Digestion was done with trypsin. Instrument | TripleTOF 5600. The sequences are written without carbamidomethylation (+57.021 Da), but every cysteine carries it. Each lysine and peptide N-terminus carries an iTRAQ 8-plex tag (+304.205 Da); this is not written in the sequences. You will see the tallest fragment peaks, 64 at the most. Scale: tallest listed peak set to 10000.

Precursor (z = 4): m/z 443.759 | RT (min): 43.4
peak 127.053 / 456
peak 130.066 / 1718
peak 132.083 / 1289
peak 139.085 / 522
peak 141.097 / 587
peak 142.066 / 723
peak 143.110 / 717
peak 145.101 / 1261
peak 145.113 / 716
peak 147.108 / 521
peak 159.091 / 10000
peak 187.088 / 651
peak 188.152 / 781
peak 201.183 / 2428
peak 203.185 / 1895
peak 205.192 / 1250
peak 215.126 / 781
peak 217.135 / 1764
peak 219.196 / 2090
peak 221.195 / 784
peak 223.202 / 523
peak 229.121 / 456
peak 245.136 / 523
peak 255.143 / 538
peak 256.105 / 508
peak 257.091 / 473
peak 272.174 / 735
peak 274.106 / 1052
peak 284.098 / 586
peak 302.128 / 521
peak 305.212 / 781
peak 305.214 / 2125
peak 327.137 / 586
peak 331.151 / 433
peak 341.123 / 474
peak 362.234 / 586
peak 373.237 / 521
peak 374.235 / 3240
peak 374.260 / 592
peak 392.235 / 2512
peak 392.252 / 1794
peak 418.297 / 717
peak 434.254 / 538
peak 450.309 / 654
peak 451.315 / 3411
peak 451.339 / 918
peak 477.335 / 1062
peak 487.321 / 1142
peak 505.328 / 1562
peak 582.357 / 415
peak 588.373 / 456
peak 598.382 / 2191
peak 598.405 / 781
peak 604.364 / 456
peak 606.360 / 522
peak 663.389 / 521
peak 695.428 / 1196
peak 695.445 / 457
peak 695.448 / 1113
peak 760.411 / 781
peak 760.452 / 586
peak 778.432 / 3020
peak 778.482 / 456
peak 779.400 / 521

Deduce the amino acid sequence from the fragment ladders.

The 4+ precursor ion, m/z 443.759, has neutral mass 1771.007 Da.

y series read C-terminus first; origin at water plus a proton (19.018):
y1 451.315: +432.297 = K(+304.21)
y2 598.382: +147.067 = F
y3 695.445: +97.063 = P
MH+ - last y ion: 1076.57 = a stretch that the mass alone does not identify

b series, read from the N-terminus, starting from a proton (1.007):
b1 392.252: +391.245 = S with the terminal +304.21
b2 505.328: +113.076 = L/I
b4 663.389: +158.061 = maybe A + S, or G + T; order not shown
b5 778.432: +115.043 = D

Across the two ladders, b 778.432 to the complement of y 695.445: 299.14 = maybe L/I + W; order not shown

Sequence with mass gaps: SL[158.061 Da]D[299.14 Da]PFK. L is written for L/I.

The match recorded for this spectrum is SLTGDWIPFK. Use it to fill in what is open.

158.061: TG, 158.069 by calculation
299.14: WI, 299.163 by calculation
Total: 1771.013 Da calculated, 1771.007 Da from the precursor.

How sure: 99%
Fragment matches:
* 159.091 = Imm-W
* 451.315 = y1
* 778.432 = b5
* 598.382 = y2
* 392.252 = b1
* 505.328 = b2
* 487.321 = b2-H2O
* 477.335 = a2
* 305.212 = whole tag
* 760.411 = b5-H2O
* 663.389 = b4
* 695.445 = y3
* 588.373 = b3-H2O